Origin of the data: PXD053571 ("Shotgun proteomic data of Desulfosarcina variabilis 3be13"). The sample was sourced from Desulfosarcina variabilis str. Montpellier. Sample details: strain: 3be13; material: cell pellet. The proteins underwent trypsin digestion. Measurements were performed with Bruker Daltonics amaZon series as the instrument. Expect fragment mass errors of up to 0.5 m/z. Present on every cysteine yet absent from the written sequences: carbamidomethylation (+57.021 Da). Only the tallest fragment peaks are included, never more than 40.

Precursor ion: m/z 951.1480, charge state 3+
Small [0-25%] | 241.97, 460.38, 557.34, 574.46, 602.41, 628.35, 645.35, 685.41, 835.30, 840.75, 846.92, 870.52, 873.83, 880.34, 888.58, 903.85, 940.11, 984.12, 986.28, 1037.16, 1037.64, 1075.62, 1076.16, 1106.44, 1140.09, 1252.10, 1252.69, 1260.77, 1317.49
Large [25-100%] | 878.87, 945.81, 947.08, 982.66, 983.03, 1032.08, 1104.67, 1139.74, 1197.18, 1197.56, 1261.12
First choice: FALQNAGSVASLMLTTEAMIAEKPDDK, probability 90%
Elemental formula: C123H203N31O42S2
Precursor error: +2.7 ppm
Matched intensity: 48%
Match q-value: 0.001
Residues the ladder does not order: F1-A2, S11-L12, M13-E22, K23-K27
Marked peaks:
| m/z | ion |
|---|---|
| 602.41 | y(5) |
| 846.92 | y(15)++ |
| 947.08 | y(17)++ |
| 982.66 | y(18)++ |
| 1032.08 | y(19)++ |
| 1075.62 | y(20)++ |
| 1139.74 | y(22)++ |
| 1261.12 | y(24)++ |
| 1317.49 | y(25)++ |
| 878.87 | y(25)+++ |
| 460.38 | b(4) |
| 574.46 | b(5) |
| 645.35 | b(6) |
| 888.58 | b(9) |
| 557.34 | b(5)-NH3 |
| 628.35 | b(6)-NH3 |
| 685.41 | b(7)-NH3 |
| 870.52 | b(9)-H2O |
| 903.85 | y(16)++ or b(18)++ |